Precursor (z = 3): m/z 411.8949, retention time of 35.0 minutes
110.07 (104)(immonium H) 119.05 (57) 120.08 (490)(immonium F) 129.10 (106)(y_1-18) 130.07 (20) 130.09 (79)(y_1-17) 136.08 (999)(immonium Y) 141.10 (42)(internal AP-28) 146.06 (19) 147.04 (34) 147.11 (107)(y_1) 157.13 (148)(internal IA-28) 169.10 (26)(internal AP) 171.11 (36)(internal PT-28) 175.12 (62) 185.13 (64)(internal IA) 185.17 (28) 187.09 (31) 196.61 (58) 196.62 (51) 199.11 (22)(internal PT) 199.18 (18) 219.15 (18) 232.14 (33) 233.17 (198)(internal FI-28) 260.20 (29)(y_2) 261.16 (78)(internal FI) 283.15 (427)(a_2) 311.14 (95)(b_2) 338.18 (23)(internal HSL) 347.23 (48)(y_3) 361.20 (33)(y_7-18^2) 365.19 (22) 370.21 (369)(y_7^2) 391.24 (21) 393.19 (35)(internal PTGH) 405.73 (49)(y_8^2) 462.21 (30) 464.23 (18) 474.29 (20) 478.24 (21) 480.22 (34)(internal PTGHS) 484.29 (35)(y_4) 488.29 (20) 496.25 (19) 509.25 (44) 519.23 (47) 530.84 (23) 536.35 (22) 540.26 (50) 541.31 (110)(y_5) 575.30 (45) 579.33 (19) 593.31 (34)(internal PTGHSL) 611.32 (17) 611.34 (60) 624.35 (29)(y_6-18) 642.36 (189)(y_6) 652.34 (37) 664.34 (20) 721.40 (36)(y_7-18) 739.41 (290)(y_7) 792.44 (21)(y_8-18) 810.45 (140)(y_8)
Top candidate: YFIAPTGHSLK [confident]
PTMs: none
Calculated monoisotopic mass: 1232.6554 Da
Intensity explained: 82%

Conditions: Source species: Homo sapiens. Recorded for this sample: strain: HEK293; material: cells; fraction: 13. The data were collected using HCD fragmentation.